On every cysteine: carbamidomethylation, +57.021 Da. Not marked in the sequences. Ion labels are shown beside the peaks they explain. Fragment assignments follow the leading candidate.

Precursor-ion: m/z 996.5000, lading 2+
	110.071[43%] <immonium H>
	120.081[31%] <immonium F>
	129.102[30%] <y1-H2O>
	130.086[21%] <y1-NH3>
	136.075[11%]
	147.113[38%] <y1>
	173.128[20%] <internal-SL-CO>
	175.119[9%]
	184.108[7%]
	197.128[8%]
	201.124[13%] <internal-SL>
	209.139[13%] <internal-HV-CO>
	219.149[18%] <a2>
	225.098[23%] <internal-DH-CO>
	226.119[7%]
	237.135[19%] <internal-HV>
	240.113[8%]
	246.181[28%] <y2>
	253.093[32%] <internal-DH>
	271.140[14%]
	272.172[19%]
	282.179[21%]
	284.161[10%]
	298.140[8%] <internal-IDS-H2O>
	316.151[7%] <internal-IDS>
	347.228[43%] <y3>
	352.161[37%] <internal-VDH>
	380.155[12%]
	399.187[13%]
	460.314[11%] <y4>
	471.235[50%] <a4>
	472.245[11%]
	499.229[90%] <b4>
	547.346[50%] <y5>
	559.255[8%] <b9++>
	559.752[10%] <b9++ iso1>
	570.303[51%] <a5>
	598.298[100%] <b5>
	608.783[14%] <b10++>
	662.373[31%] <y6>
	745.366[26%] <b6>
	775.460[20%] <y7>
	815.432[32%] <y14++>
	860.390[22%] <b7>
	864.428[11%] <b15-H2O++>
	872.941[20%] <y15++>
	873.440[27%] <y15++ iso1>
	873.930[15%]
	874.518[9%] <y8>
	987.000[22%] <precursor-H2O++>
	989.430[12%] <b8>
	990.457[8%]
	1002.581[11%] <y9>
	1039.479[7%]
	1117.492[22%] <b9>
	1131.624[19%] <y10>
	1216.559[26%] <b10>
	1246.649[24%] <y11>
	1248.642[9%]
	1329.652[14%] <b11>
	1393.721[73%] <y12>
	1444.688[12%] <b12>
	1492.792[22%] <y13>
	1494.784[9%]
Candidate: FVDHVFDEQVIDSLTVK as its M+1 isotope
Match confidence: 0.90
Mods: none; Molecular formula: C91H139N21O29; Monoisotopic mass: 1990.0048 Da; Matched intensity: 86%; Backbone bonds with an ion: 15 of 16; Species: Homo sapiens; Measured neutral mass: 1990.985 Da (M+1 peak)

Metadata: The sample was taken from Homo sapiens. Sample conditions: material: prostate tissue, FFPE radical prostatectomy; method: Super-SILAC spike-in standard, Q Exactive; extract: whole cell protein extract, FASP digest, SAX fractionation. Digested with trypsin. MS2 fragmentation method: HCD.